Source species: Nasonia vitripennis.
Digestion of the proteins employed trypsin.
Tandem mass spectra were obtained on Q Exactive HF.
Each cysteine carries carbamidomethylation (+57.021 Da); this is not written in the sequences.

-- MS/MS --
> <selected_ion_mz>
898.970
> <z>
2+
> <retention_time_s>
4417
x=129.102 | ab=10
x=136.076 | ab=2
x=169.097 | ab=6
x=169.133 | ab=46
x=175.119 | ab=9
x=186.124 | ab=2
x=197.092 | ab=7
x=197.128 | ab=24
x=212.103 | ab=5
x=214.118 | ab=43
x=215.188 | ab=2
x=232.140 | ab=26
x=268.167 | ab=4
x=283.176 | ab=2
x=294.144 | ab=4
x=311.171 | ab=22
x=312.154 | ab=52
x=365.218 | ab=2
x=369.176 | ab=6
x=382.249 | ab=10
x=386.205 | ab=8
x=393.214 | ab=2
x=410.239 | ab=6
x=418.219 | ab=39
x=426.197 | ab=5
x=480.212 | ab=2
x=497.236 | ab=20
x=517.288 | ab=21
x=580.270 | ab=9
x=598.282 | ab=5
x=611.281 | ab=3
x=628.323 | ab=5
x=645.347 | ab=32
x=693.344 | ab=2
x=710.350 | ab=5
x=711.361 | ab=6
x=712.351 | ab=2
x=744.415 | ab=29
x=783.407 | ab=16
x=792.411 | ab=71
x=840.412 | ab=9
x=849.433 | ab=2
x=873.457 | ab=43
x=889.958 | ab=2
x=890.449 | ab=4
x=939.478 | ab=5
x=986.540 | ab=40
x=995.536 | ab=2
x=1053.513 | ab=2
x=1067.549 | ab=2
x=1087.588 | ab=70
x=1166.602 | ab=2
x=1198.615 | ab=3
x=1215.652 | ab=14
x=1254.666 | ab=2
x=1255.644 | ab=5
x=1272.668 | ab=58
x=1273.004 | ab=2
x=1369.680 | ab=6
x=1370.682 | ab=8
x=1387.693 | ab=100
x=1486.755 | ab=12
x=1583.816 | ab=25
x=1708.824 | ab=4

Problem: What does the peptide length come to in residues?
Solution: Length: 16 residues.

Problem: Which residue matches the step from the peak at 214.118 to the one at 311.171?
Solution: Taking the difference yields 97.053, in agreement with proline (P), residue mass 97.053.

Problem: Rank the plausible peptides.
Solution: VNPVDGQTLEVQVWGR (99%)

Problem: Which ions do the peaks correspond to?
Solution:
| m/z | ion |
|---|---|
| 175.119 | y1 +R |
| 232.140 | y2 +G |
| 418.219 | y3 +W |
| 517.288 | y4 +V |
| 645.347 | y5 +Q |
| 744.415 | y6 +V |
| 873.457 | y7 +E |
| 986.540 | y8 +L |
| 1087.588 | y9 +T |
| 1215.652 | y10 +Q |
| 1272.668 | y11 +G |
| 1387.693 | y12 +D |
| 1486.755 | y13 +V |
| 1583.816 | y14 +P |
| 792.411 | y14++ |
| 849.433 | y15++ +N |
| 214.118 | b2 +VN |
| 311.171 | b3 +P |
| 410.239 | b4 +V |
| 710.350 | b7 +DGQ |
| 1053.513 | b10 +TLE |
| 628.323 | y5-NH3 |
| 1198.615 | y10-NH3 |
| 1254.666 | y11-H2O |
| 1255.644 | y11-NH3 |
| 1369.680 | y12-H2O |
| 783.407 | y14-H2O++ |
| 197.092 | b2-NH3 |
| 294.144 | b3-NH3 |
| 393.214 | b4-NH3 |
| 186.124 | a2 |
| 283.176 | a3 |
| 889.958 | precursor-H2O++ |
| 890.449 | precursor-NH3++ |
| 169.133 | int(PV-CO) |
| 197.128 | int(PV) |
| 212.103 | int(NP) |
| 312.154 | int(PVD) |
| 369.176 | int(PVDG) |
| 426.197 | int(NPVD) |
| 497.236 | int(PVDGQ) |
| 598.282 | int(PVDGQT) |
| 1370.682 | y12-H2O isotope |